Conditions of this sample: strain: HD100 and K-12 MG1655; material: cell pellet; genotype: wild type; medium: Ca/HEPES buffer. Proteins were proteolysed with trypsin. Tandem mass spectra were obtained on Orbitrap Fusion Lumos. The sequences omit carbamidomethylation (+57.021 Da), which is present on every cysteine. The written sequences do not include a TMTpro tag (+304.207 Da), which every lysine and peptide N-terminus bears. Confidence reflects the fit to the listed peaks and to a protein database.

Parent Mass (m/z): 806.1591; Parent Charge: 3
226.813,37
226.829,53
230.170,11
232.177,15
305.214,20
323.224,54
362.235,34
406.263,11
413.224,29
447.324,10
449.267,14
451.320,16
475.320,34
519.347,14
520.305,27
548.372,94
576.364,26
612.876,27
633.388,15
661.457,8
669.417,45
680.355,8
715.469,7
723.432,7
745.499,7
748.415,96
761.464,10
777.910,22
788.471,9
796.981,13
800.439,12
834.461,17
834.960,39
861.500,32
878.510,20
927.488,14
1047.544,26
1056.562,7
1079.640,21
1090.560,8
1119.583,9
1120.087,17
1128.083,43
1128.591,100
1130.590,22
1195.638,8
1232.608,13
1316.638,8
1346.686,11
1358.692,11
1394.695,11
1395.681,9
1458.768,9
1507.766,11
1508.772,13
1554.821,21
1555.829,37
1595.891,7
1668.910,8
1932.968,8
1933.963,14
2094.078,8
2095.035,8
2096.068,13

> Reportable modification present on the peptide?
No, none to report.

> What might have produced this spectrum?
TGETVKIPSAYIPK
Estimated probability: 99%

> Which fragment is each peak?
cleaved tag = 305.21, b(1) = 406.26, y(1) = 451.32, y(2) = 548.37, b(6)²⁺ = 612.88, y(3) = 661.46, b(7)²⁺ = 669.42, b(9)²⁺ = 761.46, b(10)-NH3²⁺ = 788.47, b(10)²⁺ = 796.98, b(11)²⁺ = 878.51, y(7) = 1079.64

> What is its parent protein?
DNA-binding protein HU-alpha (HU-2) (hua, Q6MLB0), residues 65 to 78.

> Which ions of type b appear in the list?
b1, b6, b7, b9, b10 and b11.